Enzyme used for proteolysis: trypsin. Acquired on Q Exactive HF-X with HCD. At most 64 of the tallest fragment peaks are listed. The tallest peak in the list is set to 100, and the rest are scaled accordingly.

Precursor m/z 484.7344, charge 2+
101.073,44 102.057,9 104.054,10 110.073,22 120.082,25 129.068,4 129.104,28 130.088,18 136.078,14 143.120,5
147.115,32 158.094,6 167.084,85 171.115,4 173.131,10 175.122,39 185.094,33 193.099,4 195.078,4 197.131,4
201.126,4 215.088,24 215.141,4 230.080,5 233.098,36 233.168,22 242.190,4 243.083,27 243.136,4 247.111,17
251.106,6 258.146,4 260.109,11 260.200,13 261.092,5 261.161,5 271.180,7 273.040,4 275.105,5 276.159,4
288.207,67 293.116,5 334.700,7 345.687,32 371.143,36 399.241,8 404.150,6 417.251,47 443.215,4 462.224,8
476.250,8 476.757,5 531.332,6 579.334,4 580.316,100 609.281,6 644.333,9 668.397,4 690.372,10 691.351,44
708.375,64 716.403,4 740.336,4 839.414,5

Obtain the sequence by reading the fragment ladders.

Precursor neutral mass is 967.454 Da (m/z 484.7344, charge state 2+).

y-ion series, C-terminus onward, starting at 19.018 (water plus a proton):
y1 175.122: +156.104 = R
y2 288.207: +113.085 = L/I
y3 417.251: +129.044 = E
y4 580.316: +163.065 = Y
y5 708.375: +128.059 = Q
y6 839.414: +131.039 = M
What remains between the final y ion and the whole peptide (MH+)? 129.05 = E

Match: EMQYELR, calculated mass 967.443 Da. The ladders do not distinguish L from I.

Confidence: near certain
Assigned peaks:
| m/z | ion |
|---|---|
| 101.073 | Q immonium |
| 102.057 | a1 |
| 104.054 | M immonium |
| 136.078 | Y immonium |
| 158.094 | y1-17 |
| 175.122 | y1 |
| 215.141 | int. EL-28 |
| 233.098 | a2 |
| 243.083 | b2-18 |
| 243.136 | int. EL |
| 260.109 | int. MQ |
| 261.092 | b2 |
| 271.180 | y2-17 |
| 275.105 | int. YE-18 |
| 288.207 | y2 |
| 293.116 | int. YE |
| 345.687 | y5-18^2+ |
| 371.143 | b3-18 |
| 399.241 | y3-18 |
| 417.251 | y3 |
| 580.316 | y4 |
| 690.372 | y5-18 |
| 691.351 | y5-17 |
| 708.375 | y5 |
| 839.414 | y6 |